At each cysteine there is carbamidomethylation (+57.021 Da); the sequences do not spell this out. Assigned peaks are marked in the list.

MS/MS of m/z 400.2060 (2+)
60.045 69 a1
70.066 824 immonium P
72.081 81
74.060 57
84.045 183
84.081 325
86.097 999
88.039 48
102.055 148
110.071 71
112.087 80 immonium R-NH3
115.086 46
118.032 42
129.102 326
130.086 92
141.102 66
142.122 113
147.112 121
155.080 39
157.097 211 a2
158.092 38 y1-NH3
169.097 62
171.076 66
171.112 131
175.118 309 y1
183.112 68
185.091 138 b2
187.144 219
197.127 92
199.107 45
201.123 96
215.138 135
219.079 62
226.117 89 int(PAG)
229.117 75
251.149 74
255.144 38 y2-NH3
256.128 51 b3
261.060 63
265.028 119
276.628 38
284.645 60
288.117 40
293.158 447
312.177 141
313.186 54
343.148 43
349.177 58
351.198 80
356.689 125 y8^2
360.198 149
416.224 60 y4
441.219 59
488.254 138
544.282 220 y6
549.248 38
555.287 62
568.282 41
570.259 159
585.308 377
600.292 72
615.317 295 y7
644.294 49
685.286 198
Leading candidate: SPAGASGPR (prob. 99%)
Modifications: none | Molecular formula: C32H54N12O12 | Calculated monoisotopic mass: 798.3984 Da | Mass error: -1.2 ppm | Matched intensity: 29% | Bond coverage: 5 of 8 | Source protein: Hyaluronan binding protein 4 (HABP4, A0A5F7ZB11) | Residues: 75-83 | Observed mass: 798.397 Da

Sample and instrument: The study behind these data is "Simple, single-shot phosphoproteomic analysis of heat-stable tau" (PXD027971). Organisms in this study: Macaca mulatta and Rattus norvegicus. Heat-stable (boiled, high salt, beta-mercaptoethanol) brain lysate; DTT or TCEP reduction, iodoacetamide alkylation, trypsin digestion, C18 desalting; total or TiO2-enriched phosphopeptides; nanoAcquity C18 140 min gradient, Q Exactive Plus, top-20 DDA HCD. The sample: material: dorsolateral prefrontal cortex; time: 19.5 years of age; age group: aged, low tau phosphorylation; extract: heat-stable fraction, total lysate (unenriched). enzyme=trypsin.